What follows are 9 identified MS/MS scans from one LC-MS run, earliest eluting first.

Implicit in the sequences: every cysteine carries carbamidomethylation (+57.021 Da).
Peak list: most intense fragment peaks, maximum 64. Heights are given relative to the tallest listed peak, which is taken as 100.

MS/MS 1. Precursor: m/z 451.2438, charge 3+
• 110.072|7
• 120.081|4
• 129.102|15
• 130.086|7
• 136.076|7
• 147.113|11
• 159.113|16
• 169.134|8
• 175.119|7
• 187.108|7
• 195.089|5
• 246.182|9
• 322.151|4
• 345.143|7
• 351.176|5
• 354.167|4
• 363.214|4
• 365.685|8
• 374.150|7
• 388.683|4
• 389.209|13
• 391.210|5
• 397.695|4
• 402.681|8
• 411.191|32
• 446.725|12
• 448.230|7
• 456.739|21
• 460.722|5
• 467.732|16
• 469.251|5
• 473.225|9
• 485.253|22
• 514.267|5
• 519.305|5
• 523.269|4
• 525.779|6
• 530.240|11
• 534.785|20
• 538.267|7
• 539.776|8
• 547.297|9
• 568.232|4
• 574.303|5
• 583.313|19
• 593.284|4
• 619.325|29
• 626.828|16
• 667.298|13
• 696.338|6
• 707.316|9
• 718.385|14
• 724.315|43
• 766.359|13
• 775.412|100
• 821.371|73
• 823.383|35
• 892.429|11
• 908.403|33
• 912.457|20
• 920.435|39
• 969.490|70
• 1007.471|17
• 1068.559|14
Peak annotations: H immonium 110.072, y1-H2O 129.102, y1-NH3 130.086, y1 147.113, a2 159.113, b2 187.108, int(GH) 195.089, y2 246.182, int(VGHG) 351.176, int(VCN) 374.150, y11+++ 389.209, int(PVGH) 391.210, y8-NH3++ 448.230, y8++ 456.739, y9++ 485.253, y10++ 534.785, int(PVGHGV) 547.297, y11++ 583.313, y5 619.325, y12++ 626.828, y6 718.385, y7 775.412, y9 969.490, b10 1007.471, y10 1068.559
Sequence: VSPVGHGVCNVVK (99%)
Explained intensity: 48%
Cleavages seen: 11 of 12
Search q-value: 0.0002

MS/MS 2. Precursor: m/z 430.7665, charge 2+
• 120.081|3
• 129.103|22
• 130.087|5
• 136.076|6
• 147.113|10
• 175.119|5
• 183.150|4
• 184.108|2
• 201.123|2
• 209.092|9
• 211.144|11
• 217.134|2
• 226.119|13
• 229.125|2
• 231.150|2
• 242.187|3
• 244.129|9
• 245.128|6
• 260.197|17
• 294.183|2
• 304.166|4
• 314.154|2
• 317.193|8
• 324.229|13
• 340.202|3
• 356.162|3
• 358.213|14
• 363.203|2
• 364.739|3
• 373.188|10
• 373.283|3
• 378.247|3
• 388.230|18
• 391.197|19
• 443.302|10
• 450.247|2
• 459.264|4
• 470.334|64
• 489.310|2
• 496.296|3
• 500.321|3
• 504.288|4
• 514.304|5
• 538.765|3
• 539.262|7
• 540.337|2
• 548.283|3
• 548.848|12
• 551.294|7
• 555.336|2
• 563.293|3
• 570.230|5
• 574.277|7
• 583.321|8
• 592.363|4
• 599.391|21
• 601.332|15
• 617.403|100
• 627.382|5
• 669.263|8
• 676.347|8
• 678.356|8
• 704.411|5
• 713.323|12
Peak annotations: F immonium 120.081, y1-H2O 129.103, y1-NH3 130.087, y1 147.113, int(PL-CO) 183.150, int(PL) 211.144, int(FP-CO) 217.134, b2-H2O 226.119, y2-H2O 242.187, b2 244.129, int(FP) 245.128, y2 260.197, int(PLL) 324.229, int(FPL) 358.213, a3 363.203, y6-NH3++ 364.739, b3-H2O 373.188, y3 373.283, b3 391.197, y4 470.334, b5-H2O 583.321, b5 601.332, y5 617.403
Sequence: DKFPLLK (99%)
Explained intensity: 61%
Cleavages seen: 5 of 6
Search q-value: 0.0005

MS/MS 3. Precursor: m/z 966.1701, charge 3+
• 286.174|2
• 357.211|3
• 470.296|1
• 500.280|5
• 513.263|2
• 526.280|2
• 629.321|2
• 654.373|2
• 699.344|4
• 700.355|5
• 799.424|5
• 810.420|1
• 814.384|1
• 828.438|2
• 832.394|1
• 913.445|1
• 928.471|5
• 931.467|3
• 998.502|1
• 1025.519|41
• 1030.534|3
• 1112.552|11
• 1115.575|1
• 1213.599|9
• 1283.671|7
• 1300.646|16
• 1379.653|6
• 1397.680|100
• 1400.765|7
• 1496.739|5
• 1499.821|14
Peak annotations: b3 286.174, b4 357.211, b5 470.296, y4 500.280, y9++ 513.263, int(PETVV) 526.280, y5 629.321, y13++ 699.344, y6 700.355, y7 799.424, b9-H2O 828.438, y8 928.471, y9 1025.519, y10 1112.552, y11 1213.599, b13-H2O 1283.671, y13 1397.680, b14 1400.765, y14 1496.739, b15 1499.821
Sequence: SVVAITSSTKPETVVPSTSPEVAEPVER (99%)
Explained intensity: 86%
Cleavages seen: 13 of 27
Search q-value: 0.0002

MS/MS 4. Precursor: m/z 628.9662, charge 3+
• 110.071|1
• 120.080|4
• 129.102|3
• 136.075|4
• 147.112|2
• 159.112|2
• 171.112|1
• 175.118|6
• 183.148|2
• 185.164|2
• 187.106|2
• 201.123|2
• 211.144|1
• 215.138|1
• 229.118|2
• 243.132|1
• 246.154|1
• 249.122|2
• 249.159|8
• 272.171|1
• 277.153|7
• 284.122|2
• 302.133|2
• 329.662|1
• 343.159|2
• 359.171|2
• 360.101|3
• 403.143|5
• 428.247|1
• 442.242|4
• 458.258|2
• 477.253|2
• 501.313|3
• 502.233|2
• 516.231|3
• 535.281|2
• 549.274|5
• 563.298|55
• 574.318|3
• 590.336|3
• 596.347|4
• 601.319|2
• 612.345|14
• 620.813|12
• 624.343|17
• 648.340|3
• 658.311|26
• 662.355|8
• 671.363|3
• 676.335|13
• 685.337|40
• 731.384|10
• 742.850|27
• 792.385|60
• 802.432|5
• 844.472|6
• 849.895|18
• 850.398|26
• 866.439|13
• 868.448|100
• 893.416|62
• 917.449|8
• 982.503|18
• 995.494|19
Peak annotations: F immonium 120.080, Y immonium 136.075, a2 159.112, y1 175.118, b2 187.106, int(DL-CO) 201.123, int(LE-CO) 215.138, int(DL) 229.118, int(LE) 243.132, int(LY-CO) 249.159, int(LY) 277.153, b3-H2O 284.122, b3 302.133, int(DED) 360.101, y6++ 442.242, y3-NH3 477.253, b5 516.231, y8++ 563.298, y4-NH3 590.336, y9++ 620.813, y10-H2O++ 676.335, y10++ 685.337, y11++ 742.850, y12++ 792.385, y13++ 849.895, y13++ isotope 850.398, y6-NH3 866.439, y14++ 893.416, y7-NH3 995.494
Sequence: VSDVDEDLEFELYRR (99%)
Explained intensity: 60%
Cleavages seen: 9 of 14
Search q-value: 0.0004

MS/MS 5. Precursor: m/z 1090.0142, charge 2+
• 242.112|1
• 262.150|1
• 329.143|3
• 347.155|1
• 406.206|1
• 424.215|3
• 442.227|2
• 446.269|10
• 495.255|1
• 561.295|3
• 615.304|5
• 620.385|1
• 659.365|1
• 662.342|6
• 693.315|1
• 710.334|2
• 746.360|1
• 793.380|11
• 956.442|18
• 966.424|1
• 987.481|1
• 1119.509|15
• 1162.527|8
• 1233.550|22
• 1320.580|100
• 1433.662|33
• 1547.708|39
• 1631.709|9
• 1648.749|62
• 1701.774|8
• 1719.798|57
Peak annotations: b3-H2O 242.112, y2 262.150, b4-H2O 329.143, b4 347.155, b5-H2O 442.227, y4 446.269, y5 561.295, y6 662.342, b8 746.360, y7 793.380, y8 956.442, y9 1119.509, y10 1233.550, y11 1320.580, y12 1433.662, y13 1547.708, y14-NH3 1631.709, y14 1648.749, y15-H2O 1701.774, y15 1719.798
Sequence: STASLATNISNYYMTDAISR (99%)
Explained intensity: 94%
Cleavages seen: 14 of 19
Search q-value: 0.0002

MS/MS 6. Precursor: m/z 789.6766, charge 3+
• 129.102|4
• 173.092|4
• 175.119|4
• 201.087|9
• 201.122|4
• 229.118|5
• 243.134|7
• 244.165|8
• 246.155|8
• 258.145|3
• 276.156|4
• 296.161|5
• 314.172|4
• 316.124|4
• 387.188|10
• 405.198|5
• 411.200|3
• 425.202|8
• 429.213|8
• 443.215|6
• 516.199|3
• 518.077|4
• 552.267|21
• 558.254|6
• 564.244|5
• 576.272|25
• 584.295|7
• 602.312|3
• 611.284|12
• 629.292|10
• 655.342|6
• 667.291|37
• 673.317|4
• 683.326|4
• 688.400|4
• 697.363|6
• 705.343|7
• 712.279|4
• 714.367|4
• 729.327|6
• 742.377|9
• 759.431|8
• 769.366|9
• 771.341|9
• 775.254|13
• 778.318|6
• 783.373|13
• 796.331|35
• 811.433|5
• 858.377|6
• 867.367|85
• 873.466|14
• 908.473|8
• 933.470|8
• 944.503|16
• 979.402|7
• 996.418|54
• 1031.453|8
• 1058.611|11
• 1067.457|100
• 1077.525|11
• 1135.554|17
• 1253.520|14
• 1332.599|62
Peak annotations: y1-H2O 129.102, a2 173.092, b2 201.087, int(LE) 243.134, y2-H2O 258.145, y2 276.156, b3-H2O 296.161, b3 314.172, y3-H2O 387.188, y3 405.198, int(LEW-H2O) 411.200, b4-H2O 425.202, int(LEW) 429.213, b4 443.215, y4 552.267, int(EWLE) 558.254, b5-H2O 611.284, b5 629.292, y5 667.291, b6 742.377, y6-H2O 778.318, y6 796.331, y7 867.367, y8-NH3 979.402, y8 996.418, y9 1067.457, y11 1253.520
Sequence: EALEWLEENGEAEAEDFEEK (99%)
Explained intensity: 58%
Cleavages seen: 14 of 19
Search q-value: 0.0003

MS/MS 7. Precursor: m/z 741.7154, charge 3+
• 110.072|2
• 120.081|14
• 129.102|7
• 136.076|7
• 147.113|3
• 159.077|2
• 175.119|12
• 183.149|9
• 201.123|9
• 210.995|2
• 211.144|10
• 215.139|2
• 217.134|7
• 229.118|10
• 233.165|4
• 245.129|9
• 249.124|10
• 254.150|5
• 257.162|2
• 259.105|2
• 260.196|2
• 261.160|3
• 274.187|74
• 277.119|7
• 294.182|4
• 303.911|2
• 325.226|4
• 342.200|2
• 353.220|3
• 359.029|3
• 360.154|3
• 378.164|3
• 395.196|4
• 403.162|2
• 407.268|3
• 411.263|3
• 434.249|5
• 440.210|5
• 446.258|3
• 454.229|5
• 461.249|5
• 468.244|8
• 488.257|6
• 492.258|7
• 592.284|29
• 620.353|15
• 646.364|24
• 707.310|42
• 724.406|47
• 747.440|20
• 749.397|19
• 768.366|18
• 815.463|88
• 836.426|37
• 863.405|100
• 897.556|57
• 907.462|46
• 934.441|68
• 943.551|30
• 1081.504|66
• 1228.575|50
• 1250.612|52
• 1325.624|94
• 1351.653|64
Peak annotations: F immonium 120.081, y1 175.119, a2 217.134, b2 245.129, int(GVDM) 403.162, int(PSLI) 411.263, y4 461.249, b4 488.257, y5 592.284, y6 707.310, y8 863.405, y9 934.441, y10 1081.504, y11 1228.575, y12 1325.624
Sequence: IMKDPSLIPFFAGVDMASQR (99%)
Explained intensity: 40%
Cleavages seen: 11 of 19
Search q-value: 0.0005

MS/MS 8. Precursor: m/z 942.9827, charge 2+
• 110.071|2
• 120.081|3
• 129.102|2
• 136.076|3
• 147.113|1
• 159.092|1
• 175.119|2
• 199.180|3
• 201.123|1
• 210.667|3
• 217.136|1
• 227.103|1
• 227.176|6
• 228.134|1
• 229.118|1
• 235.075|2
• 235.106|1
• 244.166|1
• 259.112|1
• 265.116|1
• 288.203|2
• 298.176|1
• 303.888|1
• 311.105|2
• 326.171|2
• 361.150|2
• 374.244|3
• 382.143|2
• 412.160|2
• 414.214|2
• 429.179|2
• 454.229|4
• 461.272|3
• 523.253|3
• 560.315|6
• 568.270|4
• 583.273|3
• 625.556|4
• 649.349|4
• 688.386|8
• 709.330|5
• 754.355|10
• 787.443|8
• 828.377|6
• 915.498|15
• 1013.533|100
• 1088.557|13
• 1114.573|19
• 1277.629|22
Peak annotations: F immonium 120.081, y1-H2O 129.102, Y immonium 136.076, y1 147.113, W immonium 159.092, a2 199.180, int(EV-CO) 201.123, int(PE) 227.103, b2 227.176, int(VQ) 228.134, int(EV) 229.118, int(SM(+15.99)) 235.075, int(FS) 235.106, int(YT) 265.116, int(M(+15.99)Y) 311.105, int(PEV) 326.171, b3 374.244, int(FSM(+15.99)) 382.143, int(NWL) 414.214, int(PEVQ) 454.229, b4 461.272, y4 560.315, int(PEVQN) 568.270, y5 688.386, y6 787.443, y8 1013.533, y9 1114.573, y10 1277.629
Sequence: LLFSM(+15.99)YTPEVQNWLK (99%)
Explained intensity: 72%
Cleavages seen: 10 of 14
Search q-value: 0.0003

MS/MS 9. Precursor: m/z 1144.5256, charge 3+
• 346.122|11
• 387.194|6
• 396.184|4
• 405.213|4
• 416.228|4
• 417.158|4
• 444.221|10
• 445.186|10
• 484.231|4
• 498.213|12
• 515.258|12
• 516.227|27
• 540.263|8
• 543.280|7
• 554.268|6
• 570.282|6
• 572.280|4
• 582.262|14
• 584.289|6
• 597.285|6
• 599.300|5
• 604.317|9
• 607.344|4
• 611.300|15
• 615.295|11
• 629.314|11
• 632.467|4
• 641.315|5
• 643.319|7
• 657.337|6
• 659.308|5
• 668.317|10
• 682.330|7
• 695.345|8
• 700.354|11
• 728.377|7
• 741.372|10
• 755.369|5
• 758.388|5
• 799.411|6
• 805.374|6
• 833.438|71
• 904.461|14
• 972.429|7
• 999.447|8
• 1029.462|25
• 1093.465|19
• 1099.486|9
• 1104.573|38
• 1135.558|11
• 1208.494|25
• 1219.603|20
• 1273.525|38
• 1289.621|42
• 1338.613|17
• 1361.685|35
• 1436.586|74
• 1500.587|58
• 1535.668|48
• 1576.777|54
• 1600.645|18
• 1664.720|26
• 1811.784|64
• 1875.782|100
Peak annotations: int(TDE) 346.122, b4 387.194, b5-H2O 498.213, int(PFAAQ) 515.258, b5 516.227, b6-H2O 597.285, y6-CH4SO 604.317, y5 611.300, b6 615.295, y6 668.317, b7 728.377, y7-CH4SO 741.372, b8 799.411, y7 805.374, y9-CH4SO 1029.462, y9 1093.465, y10 1208.494, y12 1500.587, y13-CH4SO 1535.668, y15-CH4SO 1811.784, y15 1875.782
Sequence: AVTDEVLAGPFAAQSVFEVYEDQCHGFM(+15.99)AAR (90%)
Explained intensity: 43%
Cleavages seen: 12 of 30
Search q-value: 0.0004

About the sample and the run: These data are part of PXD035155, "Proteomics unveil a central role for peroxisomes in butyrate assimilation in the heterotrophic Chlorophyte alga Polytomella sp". The sample was sourced from Polytomella sp. SAG 198.80. The sample: strain: SAG 198.80; material: cells; medium: HAP medium with acetate (1 gC/L); time: exponential growth phase. The peptides result from digestion with trypsin. The spectra were recorded on Q Exactive HF.